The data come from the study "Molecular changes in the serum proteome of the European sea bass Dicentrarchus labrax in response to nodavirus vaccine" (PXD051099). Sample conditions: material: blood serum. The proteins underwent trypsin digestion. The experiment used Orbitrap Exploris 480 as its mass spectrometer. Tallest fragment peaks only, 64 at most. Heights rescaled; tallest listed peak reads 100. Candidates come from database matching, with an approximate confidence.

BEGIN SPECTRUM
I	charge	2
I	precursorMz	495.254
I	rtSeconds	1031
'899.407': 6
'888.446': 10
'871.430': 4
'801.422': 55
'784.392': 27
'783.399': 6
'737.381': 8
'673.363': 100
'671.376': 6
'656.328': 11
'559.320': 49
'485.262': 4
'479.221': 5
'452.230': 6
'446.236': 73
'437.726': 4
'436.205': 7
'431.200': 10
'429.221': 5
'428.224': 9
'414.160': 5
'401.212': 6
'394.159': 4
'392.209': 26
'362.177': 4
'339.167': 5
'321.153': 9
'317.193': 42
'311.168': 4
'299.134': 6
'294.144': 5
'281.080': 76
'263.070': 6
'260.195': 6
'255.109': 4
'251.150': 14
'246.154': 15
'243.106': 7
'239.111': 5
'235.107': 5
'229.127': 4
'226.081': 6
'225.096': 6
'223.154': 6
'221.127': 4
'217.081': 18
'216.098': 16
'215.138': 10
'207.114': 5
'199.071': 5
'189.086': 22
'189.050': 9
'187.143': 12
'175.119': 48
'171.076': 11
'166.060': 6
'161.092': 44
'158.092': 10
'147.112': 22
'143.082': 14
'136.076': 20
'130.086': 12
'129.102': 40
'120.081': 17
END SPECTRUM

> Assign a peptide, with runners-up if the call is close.
TSQNLEAAR
Assignment confidence: 0.99
Other possibilities: none close

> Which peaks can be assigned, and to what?
int AA 143.082
y1-NH3 158.092
a2 161.092
b2-H2O 171.076
y1 175.119
b2 189.086
int SQ 216.098
y2-NH3 229.127
int QN 243.106
y2 246.154
b3-H2O 299.134
y3 317.193
y7-H2O^2+ 392.209
y7^2+ 401.212
b4-NH3 414.160
y4-H2O 428.224
y4 446.236
y5 559.320
y6-NH3 656.328
y6 673.363
y7-NH3 784.392
y7 801.422
y8-NH3 871.430
y8 888.446

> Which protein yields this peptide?
Apolipoprotein Eb (A0A8C4DAF8), residues 175 to 183 (not unique: other genes encoding it, 1).

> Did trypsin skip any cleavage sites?
There are none.